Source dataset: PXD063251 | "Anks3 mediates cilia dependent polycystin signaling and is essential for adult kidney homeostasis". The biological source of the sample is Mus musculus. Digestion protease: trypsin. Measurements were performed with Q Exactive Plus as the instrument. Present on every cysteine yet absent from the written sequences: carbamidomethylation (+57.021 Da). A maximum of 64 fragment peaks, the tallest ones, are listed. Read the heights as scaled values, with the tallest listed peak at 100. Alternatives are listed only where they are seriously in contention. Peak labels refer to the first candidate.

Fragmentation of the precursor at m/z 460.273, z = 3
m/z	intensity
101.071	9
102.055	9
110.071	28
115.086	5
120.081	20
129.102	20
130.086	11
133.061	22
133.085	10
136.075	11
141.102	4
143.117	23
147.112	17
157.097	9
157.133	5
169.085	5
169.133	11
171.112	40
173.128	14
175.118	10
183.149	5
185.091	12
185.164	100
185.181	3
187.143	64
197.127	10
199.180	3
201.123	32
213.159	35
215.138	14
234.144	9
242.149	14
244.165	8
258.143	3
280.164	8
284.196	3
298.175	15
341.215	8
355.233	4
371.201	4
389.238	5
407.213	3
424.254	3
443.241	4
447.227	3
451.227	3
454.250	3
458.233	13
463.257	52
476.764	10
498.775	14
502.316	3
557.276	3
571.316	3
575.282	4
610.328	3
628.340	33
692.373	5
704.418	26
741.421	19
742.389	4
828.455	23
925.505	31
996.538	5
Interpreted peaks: y1 +K (147.112); y2 +S (234.144); y3 +H (371.201); y4 +S (458.233); y5 +L (571.316); y6 +G (628.340); y7 +L (741.421); y8 +S (828.455); y9 +P (925.505); y9^2+ (463.257); y10 +A (996.538); y10^2+ (498.775); b2 +VI (213.159); y1-H2O (129.102); y1-NH3 (130.086); y6-H2O (610.328); y9-H2O^2+ (454.250); a2 (185.164); int. VA-CO (143.117); int. PS-CO (157.097); int. VA (171.112); int. SL-CO (173.128); int. PS (185.091); int. SL (201.123); int. VAA (242.149); int. SLG (258.143); int. PSL-H2O (280.164); int. IVA (284.196); int. PSL (298.175); int. IVAA (355.233); imm H (110.071)
Proposed sequence: VIVAAPSLGLSHSK
Probability: 0.99
Mods: none | Molecular formula: C62H107N17O18 | Calculated monoisotopic mass: 1377.7980 Da | Share of listed intensity explained: 66% | Protein: BLOC-2 complex member HPS6 (Hps6, Q8BLY7) | Taxon: Mus musculus | Measured neutral mass: 1377.797 Da | Residues the ladder does not order: V1-I2, V3-A4